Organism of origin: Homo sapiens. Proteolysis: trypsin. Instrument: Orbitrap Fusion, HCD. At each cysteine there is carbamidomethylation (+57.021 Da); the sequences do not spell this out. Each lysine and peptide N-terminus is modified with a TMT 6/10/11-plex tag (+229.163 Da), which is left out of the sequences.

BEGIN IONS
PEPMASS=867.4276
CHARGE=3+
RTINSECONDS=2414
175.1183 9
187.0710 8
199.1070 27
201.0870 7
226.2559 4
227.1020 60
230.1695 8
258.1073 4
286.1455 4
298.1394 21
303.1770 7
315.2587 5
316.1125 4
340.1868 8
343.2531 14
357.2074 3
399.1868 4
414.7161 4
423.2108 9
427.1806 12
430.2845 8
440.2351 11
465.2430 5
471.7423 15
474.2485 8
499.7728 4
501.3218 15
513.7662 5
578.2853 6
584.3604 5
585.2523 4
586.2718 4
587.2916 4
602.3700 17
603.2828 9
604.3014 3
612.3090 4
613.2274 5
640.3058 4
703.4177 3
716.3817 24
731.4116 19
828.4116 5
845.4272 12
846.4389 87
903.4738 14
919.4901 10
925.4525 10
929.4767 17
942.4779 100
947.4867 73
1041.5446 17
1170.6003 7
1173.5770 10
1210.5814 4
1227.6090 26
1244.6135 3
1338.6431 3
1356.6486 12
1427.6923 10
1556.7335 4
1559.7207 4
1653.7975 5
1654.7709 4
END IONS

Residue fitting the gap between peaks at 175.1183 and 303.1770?
For a gap of 128.0587, the match is glutamine (Q), with residue mass 128.0586.

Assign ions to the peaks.
175.1183 [y1]; 303.1770 [y2]; 440.2351 [y3]; 716.3817 [y5]; 845.4272 [y6]; 942.4779 [y7]; 471.7423 [y7++]; 1041.5446 [y8]; 1227.6090 [y10]; 1356.6486 [y11]; 1427.6923 [y12]; 1556.7335 [y13]; 343.2531 [b1]; 430.2845 [b2]; 501.3218 [b3]; 602.3700 [b4]; 731.4116 [b5]; 846.4389 [b6]; 947.4867 [b7]; 1173.5770 [b9]; 1244.6135 [b10]; 1559.7207 [b13]; 586.2718 [y4-NH3]; 925.4525 [y7-NH3]; 1210.5814 [y10-NH3]; 1338.6431 [y11-H2O]; 584.3604 [b4-H2O]; 929.4767 [b7-H2O]; 315.2587 [a1]; 703.4177 [a5]; 919.4901 [a7]; 187.0710 [internal EG]; 199.1070 [internal TP]; 201.0870 [internal EA]; 227.1020 [internal PE]; 258.1073 [internal AEG]; 298.1394 [internal PEA]; 316.1125 [internal EGE]; 340.1868 [internal PEL]; 399.1868 [internal TPEA]; 427.1806 [internal PEAE]; 640.3058 [internal PELYH]; 230.1695 [whole tag]

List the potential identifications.
ISATEDTPEAEGEVPELYHQR [0.99]